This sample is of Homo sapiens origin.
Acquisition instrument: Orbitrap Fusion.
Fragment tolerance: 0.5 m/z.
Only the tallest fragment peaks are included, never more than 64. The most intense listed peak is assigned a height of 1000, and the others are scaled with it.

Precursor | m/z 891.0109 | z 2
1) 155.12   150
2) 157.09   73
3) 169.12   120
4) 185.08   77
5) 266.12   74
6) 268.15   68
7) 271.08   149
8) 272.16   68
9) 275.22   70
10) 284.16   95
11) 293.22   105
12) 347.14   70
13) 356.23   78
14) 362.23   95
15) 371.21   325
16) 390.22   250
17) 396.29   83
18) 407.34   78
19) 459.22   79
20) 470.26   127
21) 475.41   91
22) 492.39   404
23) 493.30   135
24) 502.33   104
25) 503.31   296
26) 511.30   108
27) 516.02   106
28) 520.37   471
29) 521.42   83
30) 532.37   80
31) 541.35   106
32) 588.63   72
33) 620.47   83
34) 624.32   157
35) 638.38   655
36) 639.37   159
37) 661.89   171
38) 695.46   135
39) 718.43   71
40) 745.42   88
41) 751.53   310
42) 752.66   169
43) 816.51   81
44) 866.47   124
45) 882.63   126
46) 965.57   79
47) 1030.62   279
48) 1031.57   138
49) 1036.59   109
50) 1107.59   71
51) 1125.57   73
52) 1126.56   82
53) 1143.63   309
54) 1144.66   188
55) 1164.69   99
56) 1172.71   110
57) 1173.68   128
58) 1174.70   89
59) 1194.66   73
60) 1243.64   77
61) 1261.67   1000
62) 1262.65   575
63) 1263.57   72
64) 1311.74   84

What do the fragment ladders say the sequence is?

The precursor m/z of 891.0109 at charge 2+ translates to a neutral mass of 1780.007 Da.

y-ion ladder, read starting at the C-terminus, from H2O plus a proton (19.018):
y 155.12: +136.10 = residues left unassigned
y 284.16: +129.04 = E
y 371.21: +87.05 = S
y 470.26: +99.05 = V
y 541.35: +71.09 = A
y 638.38: +97.03 = P
y 751.53: +113.15 = L/I
y 866.47: +114.94 = D
y 965.57: +99.10 = V
y 1036.59: +71.02 = A
y 1107.59: +71.00 = A
y 1164.69: +57.10 = G
y 1261.67: +96.98 = P
Spacing between the final y ion and MH+: 519.34 = residues left unassigned

b ladder (N-terminus first), start = proton (1.007):
b 293.22: +292.21 = possibly E + Y
b 407.34: +114.12 = N
b 520.37: +113.03 = L/I
b 745.42: +225.05 = possibly K/Q + P
b 816.51: +71.09 = A
b 1030.62: +214.11 = possibly D + V, or L/I + T
b 1143.63: +113.01 = L/I
b 1311.74: +168.11 = possibly A + P

What the steps support is (292.21 Da)NLPGAAVDLPAVSE(136.10 Da); they leave the rest open. Any L could be I.

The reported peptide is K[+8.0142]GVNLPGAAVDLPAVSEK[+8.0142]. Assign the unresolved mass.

- K[+8.0142]GV: calculated 292.199, observed 292.21
- K[+8.0142]: calculated 136.109, observed 136.10
Its calculated mass is 1780.007 Da, and the precursor gives 1780.007.

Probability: 0.99
Annotated peaks:
- y13, 1261.67
- y6, 638.38
- y13 isotope, 1262.65
- b5, 520.37
- a5, 492.39
- y3, 371.21
- y7, 751.53
- b12, 1143.63
- b5-NH3, 503.31
- b11, 1030.62
- b4-NH3, 390.22
- b12 isotope, 1144.66
- y7 isotope, 752.66
- y6 isotope, 639.37
- y1, 155.12
- b11 isotope, 1031.57
- y4, 470.26
- y8, 866.47
- y10, 1036.59
- y5, 541.35
- b11++, 516.02
- b3, 293.22
- b5-H2O, 502.33
- y12, 1164.69
- y2, 284.16
- b8, 745.42
- b14, 1311.74
- b5 isotope, 521.42
- b12-NH3, 1126.56
- b9, 816.51
- y9, 965.57
- b4, 407.34
- y13-H2O, 1243.64
- y2-H2O, 266.12
- b12-H2O, 1125.57
- y11, 1107.59
- b3-H2O, 275.22